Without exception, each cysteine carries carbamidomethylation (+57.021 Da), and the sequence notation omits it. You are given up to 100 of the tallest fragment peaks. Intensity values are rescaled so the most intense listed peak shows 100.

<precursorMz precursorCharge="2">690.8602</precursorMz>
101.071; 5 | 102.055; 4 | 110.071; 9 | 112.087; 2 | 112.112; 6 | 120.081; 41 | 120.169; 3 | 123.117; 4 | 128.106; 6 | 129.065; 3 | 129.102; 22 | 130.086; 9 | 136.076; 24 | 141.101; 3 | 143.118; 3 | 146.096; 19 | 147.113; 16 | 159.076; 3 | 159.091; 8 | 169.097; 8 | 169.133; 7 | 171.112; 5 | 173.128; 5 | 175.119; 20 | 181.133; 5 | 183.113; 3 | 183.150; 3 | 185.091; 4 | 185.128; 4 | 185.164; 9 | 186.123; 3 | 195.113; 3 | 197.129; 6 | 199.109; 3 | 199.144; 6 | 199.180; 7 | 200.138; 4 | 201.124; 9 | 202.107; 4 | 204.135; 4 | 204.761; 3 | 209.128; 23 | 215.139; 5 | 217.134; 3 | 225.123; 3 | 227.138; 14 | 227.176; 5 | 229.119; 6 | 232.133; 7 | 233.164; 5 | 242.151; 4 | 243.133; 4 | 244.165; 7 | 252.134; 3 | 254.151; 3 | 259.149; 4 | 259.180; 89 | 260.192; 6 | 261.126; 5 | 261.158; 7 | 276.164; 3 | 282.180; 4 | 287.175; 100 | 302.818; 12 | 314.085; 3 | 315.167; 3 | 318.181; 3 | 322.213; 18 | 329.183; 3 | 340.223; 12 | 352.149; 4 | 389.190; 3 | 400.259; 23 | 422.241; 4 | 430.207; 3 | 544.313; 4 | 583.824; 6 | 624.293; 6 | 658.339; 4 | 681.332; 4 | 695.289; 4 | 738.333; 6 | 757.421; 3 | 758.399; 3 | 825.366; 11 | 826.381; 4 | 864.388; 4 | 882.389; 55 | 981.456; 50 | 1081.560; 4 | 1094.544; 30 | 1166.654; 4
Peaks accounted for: {"175.12": "y(1) +R", "276.16": "y(2) +T", "624.29": "y(6)", "738.33": "y(7) +N", "825.37": "y(8) +S", "882.39": "y(9) +G", "981.46": "y(10) +V", "1094.54": "y(11) +I", "287.18": "b(2) +[Delta:H(2)C(2)]-LF", "400.26": "b(3) +I", "757.42": "b(7)", "112.11": "a(1)", "259.18": "a(2)", "233.16": "internal-FI-CO", "261.16": "internal-FI", "112.09": "imm. R-NH3", "120.08": "imm. F"}
Ranked matches: {"[Delta:H(2)C(2)]-LFIVGSNSSSSTR": 0.80, "another sequence or form": 0.20}
Observed mass: 1379.706 Da

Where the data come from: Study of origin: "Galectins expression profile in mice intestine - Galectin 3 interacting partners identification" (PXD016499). The sample was obtained from Mus musculus. Enzyme used for proteolysis: trypsin. For these spectra the fragmentation method was HCD.